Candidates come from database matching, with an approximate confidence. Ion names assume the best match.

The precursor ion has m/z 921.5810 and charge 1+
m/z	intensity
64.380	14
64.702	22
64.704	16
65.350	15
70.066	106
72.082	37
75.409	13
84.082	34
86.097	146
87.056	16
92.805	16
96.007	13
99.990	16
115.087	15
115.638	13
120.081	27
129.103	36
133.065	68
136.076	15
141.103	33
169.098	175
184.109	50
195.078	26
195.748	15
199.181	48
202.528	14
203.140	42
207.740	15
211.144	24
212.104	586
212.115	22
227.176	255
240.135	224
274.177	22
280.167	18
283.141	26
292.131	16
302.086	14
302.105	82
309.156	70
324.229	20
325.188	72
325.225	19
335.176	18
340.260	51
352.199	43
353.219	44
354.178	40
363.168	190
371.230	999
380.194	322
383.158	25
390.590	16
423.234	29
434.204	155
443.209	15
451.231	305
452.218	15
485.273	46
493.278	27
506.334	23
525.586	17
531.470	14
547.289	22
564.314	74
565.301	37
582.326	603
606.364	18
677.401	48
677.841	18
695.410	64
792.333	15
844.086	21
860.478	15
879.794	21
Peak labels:
  203.14 y2
  274.18 y3
  371.23 y4
  485.27 y5
  582.33 y6
  695.41 y7
  227.18 b2
  340.26 b3
  353.22 y4-H2O
  565.30 y6-NH3
  199.18 a2
  141.10 int. PA-CO
  169.10 int. PA
  184.11 int. PN-CO
  211.14 int. IP
  212.10 int. PN
  240.14 int. PAA
  283.14 int. NPA
  309.16 int. PNP
  324.23 int. IIP
  325.19 int. IPN
  354.18 int. NPAA
  380.19 int. PNPA
  451.23 int. PNPAA
  70.07 immonium P
  86.10 immonium L/I
  87.06 immonium N
Proposed peptide: IIIPNPAAL (prob. 0.99)
Modified residues: none
Elemental formula: C44H76N10O11
Monoisotopic mass: 920.5695 Da
Mass error: +4.6 ppm
Explained intensity: 75%
Bond coverage: 6 of 8
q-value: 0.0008
From protein: Zinc finger protein GLIS2 (GLIS2, Q9BZE0)
Measured neutral mass: 920.574 Da
Residues the ladder does not order: A8-L9

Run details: The sample under study is from Homo sapiens. Sample conditions: strain: HAP1; material: cultured cells; extract: HLA class I immunopeptides (W6/32 immunoprecipitation). Which protease was used? None; the peptides were measured undigested. MS2 spectra: HCD, acquired on Q Exactive HF.